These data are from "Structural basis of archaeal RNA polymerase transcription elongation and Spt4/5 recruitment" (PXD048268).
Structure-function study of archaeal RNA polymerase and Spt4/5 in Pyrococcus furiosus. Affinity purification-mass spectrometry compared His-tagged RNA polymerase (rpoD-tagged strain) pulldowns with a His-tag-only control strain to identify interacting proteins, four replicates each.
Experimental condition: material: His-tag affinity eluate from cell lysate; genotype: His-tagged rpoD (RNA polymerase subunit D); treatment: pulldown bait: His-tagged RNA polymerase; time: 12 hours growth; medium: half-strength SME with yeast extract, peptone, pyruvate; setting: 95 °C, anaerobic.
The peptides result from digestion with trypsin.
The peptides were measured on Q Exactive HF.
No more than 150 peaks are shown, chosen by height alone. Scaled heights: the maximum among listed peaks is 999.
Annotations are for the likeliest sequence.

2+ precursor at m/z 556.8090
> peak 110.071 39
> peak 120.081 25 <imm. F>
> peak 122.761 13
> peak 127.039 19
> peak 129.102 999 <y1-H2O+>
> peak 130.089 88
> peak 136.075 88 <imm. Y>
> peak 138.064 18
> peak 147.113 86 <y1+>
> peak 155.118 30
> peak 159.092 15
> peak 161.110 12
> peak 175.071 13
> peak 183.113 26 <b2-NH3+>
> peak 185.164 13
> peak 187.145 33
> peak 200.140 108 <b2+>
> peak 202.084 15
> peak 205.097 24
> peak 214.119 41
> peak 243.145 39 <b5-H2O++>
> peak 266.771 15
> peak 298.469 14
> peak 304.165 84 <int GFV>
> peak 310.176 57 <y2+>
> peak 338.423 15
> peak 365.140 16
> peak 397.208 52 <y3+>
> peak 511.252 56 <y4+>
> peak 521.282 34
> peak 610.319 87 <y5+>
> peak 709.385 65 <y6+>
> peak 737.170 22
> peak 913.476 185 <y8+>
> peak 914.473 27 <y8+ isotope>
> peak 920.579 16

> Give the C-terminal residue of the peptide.
K, that is, lysine.

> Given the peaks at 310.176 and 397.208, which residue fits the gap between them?
The spacing comes out at 87.032. That corresponds to serine (S), residue mass 87.032.

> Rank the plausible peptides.
AKGFVVNSYK
Assignment confidence: near certain

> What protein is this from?
DNA-directed RNA polymerase subunit Rpo1N (rpoA1, A0A5C0XPL7), residues 801 to 810; it is shared, with other genes numbering 1.